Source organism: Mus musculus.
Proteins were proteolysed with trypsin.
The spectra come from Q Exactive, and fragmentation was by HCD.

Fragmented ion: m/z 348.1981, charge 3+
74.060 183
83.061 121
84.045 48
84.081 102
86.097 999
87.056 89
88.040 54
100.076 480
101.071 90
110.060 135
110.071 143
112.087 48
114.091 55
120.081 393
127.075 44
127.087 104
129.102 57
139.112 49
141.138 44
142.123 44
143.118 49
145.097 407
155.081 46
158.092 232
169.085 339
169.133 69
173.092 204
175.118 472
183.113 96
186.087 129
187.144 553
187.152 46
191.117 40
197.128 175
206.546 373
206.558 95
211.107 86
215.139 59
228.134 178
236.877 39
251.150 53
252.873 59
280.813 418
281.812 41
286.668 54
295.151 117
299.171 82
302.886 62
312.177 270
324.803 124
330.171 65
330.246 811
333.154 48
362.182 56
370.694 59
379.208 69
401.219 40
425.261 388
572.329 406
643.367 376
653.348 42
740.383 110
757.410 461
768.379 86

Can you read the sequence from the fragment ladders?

The precursor ion at m/z 348.1981 carries charge 3+, so its neutral mass is 1041.572 Da.

y ions read from the C-terminal end; the starting point is water plus a proton (19.018):
y1 175.118: +156.100 = R
y2 312.177: +137.059 = H
y3 425.261: +113.084 = L/I
y4 572.329: +147.068 = F
y5 643.367: +71.038 = A
y6 757.410: +114.043 = N
Delta mass, final y ion to intact peptide (MH+): 285.17 = an open gap

Reading, N- to C-terminus: [285.17]NAFLHR (unresolved stretches are given as masses). Mass does not tell L from I, so L stands for either.

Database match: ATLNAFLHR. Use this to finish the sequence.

285.17: ATL, 285.169 by calculation
Its calculated mass is 1041.572 Da, and the precursor gives 1041.572.

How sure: 99%
Fragment assignments: 74.060 (T immonium) | 86.097 (L/I immonium) | 87.056 (N immonium) | 110.071 (H immonium) | 112.087 (R-NH3 immonium) | 120.081 (F immonium) | 145.097 (a2) | 155.081 (b2-H2O) | 158.092 (y1-NH3) | 173.092 (b2) | 175.118 (y1) | 186.087 (int. NA) | 187.144 (int. TL-CO) | 197.128 (int. TL-H2O) | 215.139 (int. TL) | 228.134 (int. LN) | 251.150 (int. LH) | 286.668 (y4 2+) | 295.151 (y2-NH3) | 299.171 (int. LNA) | 312.177 (y2) | 333.154 (int. NAF) | 370.694 (y6-NH3 2+) | 379.208 (y6 2+) | 425.261 (y3) | 572.329 (y4) | 643.367 (y5) | 740.383 (y6-NH3) | 757.410 (y6)